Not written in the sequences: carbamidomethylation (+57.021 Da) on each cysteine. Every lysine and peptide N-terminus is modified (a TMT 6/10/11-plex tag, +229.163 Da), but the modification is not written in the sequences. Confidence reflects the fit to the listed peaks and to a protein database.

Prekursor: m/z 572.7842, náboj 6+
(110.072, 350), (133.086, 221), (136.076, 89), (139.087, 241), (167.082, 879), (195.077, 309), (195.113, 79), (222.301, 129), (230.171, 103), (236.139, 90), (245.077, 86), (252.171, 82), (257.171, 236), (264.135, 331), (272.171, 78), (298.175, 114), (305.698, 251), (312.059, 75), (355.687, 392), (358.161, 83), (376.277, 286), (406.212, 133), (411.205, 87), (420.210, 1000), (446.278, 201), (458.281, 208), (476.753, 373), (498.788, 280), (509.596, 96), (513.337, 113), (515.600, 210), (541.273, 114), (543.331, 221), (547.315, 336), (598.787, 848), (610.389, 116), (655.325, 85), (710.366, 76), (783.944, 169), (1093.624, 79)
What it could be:
- EVHDELEDLPS[+79.9663]PPPPLS[+79.9663]PPPTTSPHK, probability 99%
PTMs: phosphorylation on S11 and phosphorylation on S17
Formula: C142[13C]8H235N33[15N]2O52P2
Calculated monoisotopic mass: 3430.6505 Da
Intensity explained: 63%
Cleavages seen: 13 of 25
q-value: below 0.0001
Protein match: Gephyrin (Gphn, Q8BUV3)
Location: 178-203
Neutral mass: 3430.662 Da
Order taken from the database: E1-V2, P10-P18, P20-S23
Assignments:
110.072 → imm. H
195.113 → int. PP
230.171 → tag ion
245.077 → int. DE
257.171 → y2++
298.175 → b3++
305.698 → y3++
355.687 → b4++
358.161 → int. DEL
376.277 → y1+
411.205 → b5-H2O++
420.210 → b5++
458.281 → b2+
476.753 → b6++
498.788 → y7++
513.337 → y2+
541.273 → b7++
547.315 → y8++
598.787 → b8++
610.389 → y3+
655.325 → b9++
710.366 → b4+
783.944 → y13-H3PO4++
1093.624 → y8+

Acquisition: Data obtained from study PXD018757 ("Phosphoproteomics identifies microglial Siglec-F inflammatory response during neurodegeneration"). The sample under study is from Mus musculus. Recorded for this sample: method: TMT labelled, phosphopeptide enrichment, LC-MS/MS. Protease: trypsin. MS2 fragmentation method: HCD.